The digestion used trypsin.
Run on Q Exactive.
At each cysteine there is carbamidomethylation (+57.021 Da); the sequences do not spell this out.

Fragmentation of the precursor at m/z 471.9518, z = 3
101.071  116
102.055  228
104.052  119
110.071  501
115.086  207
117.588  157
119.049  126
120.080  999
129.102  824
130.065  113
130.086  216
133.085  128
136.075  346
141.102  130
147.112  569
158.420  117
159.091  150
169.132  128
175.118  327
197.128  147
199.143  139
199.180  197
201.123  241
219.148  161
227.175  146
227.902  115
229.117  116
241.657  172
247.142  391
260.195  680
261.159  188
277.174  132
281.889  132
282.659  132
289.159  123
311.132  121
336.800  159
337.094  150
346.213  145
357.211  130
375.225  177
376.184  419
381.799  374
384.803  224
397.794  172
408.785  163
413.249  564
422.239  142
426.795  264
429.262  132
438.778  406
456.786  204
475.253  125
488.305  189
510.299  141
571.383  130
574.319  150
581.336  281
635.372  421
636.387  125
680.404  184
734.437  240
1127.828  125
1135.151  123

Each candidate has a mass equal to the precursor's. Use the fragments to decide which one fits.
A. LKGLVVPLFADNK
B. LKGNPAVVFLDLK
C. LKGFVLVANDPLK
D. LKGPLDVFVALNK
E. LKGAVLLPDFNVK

B
Matched b and y ions stand at 3 for A, 10 for B, 2 for C, 3 for D and 1 for E.

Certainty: confident
Peaks accounted for: 120.080 Imm-F, 129.102 y1-H2O, 130.086 y1-NH3, 141.102 b3-H2O^2, 147.112 y1, 247.142 b5-NH3^2, 260.195 y2, 282.659 b6-NH3^2, 357.211 y3-H2O, 375.225 y3, 376.184 internal FLD, 413.249 b4, 475.253 internal VFLD, 488.305 y4, 510.299 b5, 581.336 b6, 635.372 y5, 680.404 b7, 734.437 y6